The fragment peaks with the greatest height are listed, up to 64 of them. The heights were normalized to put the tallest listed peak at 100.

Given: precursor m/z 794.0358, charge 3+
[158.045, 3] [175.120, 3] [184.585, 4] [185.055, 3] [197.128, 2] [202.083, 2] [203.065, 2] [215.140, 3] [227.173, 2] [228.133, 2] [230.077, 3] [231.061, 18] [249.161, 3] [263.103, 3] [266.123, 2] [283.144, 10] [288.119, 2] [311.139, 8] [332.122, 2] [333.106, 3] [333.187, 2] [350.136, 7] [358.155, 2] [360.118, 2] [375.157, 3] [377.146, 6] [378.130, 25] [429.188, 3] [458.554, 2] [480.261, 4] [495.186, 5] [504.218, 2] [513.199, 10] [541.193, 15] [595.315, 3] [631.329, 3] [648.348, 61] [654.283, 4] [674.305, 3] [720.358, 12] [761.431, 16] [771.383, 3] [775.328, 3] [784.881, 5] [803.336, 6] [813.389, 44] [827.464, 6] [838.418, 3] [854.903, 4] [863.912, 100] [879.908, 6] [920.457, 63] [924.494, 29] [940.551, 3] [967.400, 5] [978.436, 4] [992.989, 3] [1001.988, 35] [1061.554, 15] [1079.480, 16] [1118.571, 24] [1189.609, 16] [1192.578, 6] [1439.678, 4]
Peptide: N[Deamidated]DFYITGESYAGHYIPAFASR
Match confidence: 98%
Calculated mass: 2379.0808 Da | Error: +2.0 ppm | Share of listed intensity explained: 82% | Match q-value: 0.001 | Neutral mass: 2379.086 Da | Order not shown by the fragments: N1-D2, S9-Y10, P16-A17, A19-S20
Assigned peaks:
175.120	y1
333.187	y3
480.261	y4
648.348	y6
761.431	y7
924.494	y8
1061.554	y9
1118.571	y10
1189.609	y11
595.315	y11 2+
720.358	y13 2+
784.881	y14 2+
813.389	y15 2+
863.912	y16 2+
920.457	y17 2+
1001.988	y18 2+
231.061	b2
378.130	b3
541.193	b4
654.283	b5
854.903	y16-H2O 2+
992.989	y18-H2O 2+
360.118	b3-H2O
203.065	a2
350.136	a3
513.199	a4
197.128	internal-IT-H2O
215.140	internal-IT
263.103	internal-DF
266.123	internal-AGH
283.144	internal-FY-CO
288.119	internal-TGE
311.139	internal-FY
429.188	internal-YAGH

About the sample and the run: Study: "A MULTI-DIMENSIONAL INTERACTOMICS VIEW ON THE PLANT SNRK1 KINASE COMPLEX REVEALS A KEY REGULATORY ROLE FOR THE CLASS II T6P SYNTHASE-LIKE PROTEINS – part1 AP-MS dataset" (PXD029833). This one is from Arabidopsis thaliana. Enzyme: trypsin.